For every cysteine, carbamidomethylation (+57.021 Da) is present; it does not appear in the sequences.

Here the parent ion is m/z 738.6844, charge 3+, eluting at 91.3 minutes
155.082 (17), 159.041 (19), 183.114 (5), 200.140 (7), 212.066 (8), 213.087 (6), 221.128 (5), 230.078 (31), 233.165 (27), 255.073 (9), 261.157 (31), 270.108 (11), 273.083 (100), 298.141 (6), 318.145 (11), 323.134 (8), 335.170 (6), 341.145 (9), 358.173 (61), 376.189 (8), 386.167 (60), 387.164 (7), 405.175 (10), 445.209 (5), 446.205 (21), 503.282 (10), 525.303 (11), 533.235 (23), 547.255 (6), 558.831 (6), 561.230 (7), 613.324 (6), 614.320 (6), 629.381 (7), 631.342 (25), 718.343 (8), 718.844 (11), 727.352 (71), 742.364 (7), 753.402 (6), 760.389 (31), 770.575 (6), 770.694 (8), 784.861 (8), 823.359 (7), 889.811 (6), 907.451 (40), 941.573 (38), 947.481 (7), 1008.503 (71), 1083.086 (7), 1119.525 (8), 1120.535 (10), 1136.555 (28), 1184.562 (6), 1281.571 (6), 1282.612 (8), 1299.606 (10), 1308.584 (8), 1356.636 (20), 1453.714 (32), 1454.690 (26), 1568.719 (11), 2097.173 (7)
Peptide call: [+43.0058]-DNIFIDPGYQTFEQELNK (0.99)
Calculated mass: 2213.0277 Da
Precursor error: +1.7 ppm
Bonds covered: 15 of 17
Species: Homo sapiens
Observed mass: 2213.031 Da
Annotation: {"155.082": "internal-PG", "159.041": "b(1)", "213.087": "internal-DP", "255.073": "b(2)-H2O", "261.157": "y(2)", "270.108": "internal-DPG", "273.083": "b(2)", "318.145": "internal-PGY", "358.173": "a(3)", "376.189": "internal-FID", "386.167": "b(3)", "387.164": "internal-FEQ-H2O", "405.175": "internal-FEQ", "446.205": "internal-PGYQ", "503.282": "y(4)", "533.235": "b(4)", "613.324": "y(5)-H2O", "614.320": "y(5)-NH3", "631.342": "y(5)", "718.343": "y(12)-H2O++", "718.844": "y(12)-NH3++", "727.352": "y(12)++", "742.364": "y(6)-H2O", "760.389": "y(6)", "784.861": "y(13)++", "907.451": "y(7)", "1008.503": "y(8)", "1119.525": "y(9)-NH3", "1120.535": "y(9)-NH3 isotope", "1136.555": "y(9)", "1282.612": "y(10)-NH3", "1299.606": "y(10)", "1356.636": "y(11)", "1453.714": "y(12)", "1568.719": "y(13)"}

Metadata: Source organism: Homo sapiens. Experimental condition: strain: U2OS; treatment: untreated; time: 0 h; extract: His10-SUMO-2 conjugate purification (denaturing). Digestion was done with trypsin. Fragmentation: HCD.